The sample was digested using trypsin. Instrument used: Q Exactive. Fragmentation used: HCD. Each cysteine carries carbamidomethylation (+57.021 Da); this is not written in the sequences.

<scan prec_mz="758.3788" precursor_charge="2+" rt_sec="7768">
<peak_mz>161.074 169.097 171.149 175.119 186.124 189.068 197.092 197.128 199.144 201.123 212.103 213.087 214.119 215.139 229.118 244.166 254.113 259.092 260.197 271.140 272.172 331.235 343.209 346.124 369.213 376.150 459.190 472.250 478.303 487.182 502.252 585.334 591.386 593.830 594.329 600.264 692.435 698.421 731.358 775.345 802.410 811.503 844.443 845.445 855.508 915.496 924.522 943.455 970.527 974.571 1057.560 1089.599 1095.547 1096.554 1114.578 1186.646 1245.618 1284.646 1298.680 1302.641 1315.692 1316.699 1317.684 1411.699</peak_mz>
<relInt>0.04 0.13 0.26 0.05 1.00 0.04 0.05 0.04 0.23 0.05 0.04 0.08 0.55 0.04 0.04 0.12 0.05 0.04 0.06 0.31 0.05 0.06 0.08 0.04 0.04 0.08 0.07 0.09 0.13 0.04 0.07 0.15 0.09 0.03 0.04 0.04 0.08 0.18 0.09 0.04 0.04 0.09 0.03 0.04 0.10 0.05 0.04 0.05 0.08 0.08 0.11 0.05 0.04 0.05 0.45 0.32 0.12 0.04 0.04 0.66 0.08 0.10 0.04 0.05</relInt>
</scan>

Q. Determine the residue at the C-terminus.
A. Lysine (K).

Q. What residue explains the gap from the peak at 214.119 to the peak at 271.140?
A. The gap equals 57.021 and corresponds to glycine (G), which has a residue mass of 57.021.

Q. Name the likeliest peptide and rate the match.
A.
1) NVGMGSDYTLFALK 99%

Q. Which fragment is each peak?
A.
| m/z | ion |
|---|---|
| 186.124 | a2 |
| 1302.641 | y12 |
| 214.119 | b2 |
| 1114.578 | y10 |
| 271.140 | b3 |
| 478.303 | y4 |
| 1245.618 | y11 |
| 1057.560 | y9 |
| 591.386 | y5 |
| 970.527 | y8 |
| 692.435 | y6 |
| 331.235 | y3 |
| 260.197 | y2 |
| 197.092 | b2-NH3 |
| 254.113 | b3-NH3 |
| 197.128 | int. TL-H2O |
| 161.074 | int. GM-CO |
| 189.068 | int. GM |
| 215.139 | int. TL |
Another precursor seems to contribute: VVEPDYLLLEAPR (2+, m/z 757.42): y1 175.119, b2 199.144, y2 272.172, y3 343.209, y4 472.250, y5 585.334, y6 698.421, y7 811.503, y8 974.571, y9 1089.599, y10 1186.646, y11 1315.692